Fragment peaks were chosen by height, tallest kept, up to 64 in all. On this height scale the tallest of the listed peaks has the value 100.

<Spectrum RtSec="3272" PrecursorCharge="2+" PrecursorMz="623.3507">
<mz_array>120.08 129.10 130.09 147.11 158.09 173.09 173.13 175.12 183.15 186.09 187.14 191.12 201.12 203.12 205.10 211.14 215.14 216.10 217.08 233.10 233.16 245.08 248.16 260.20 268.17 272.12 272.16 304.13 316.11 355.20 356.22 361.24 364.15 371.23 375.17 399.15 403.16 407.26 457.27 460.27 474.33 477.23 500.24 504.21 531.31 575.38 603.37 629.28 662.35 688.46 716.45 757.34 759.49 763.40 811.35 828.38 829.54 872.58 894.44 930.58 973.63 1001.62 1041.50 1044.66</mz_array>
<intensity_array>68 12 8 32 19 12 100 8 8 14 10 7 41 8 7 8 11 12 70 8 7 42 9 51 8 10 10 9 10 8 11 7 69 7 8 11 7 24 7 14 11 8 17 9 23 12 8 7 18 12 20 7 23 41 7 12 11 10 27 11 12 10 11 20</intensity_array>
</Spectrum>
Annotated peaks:
147.11,y1
248.16,y2
361.24,y3
474.33,y4
603.37,y5
716.45,y6
829.54,y7
930.58,y8
1001.62,y9
245.08,b2
316.11,b3
129.10,y1-H2O
130.09,y1-NH3
399.15,b4-H2O
217.08,a2
356.22,internal IIE
457.27,internal TIIE
Peptide call: DEATIIEILTK
Match confidence: very high
Also possible: -
Modified residues: none; Calculated mass: 1244.6864 Da; Precursor mass error: +0.4 ppm; Explained intensity: 25%; Neutral mass: 1244.687 Da; Cleavage: one end was not made by the enzyme; Order not shown by the fragments: D1-E2

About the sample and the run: Species: Bos taurus. Experimental condition: strain: Holstein; material: rumen epithelium. The proteins were cleaved with trypsin. How were the spectra acquired? On Q Exactive HF, using HCD.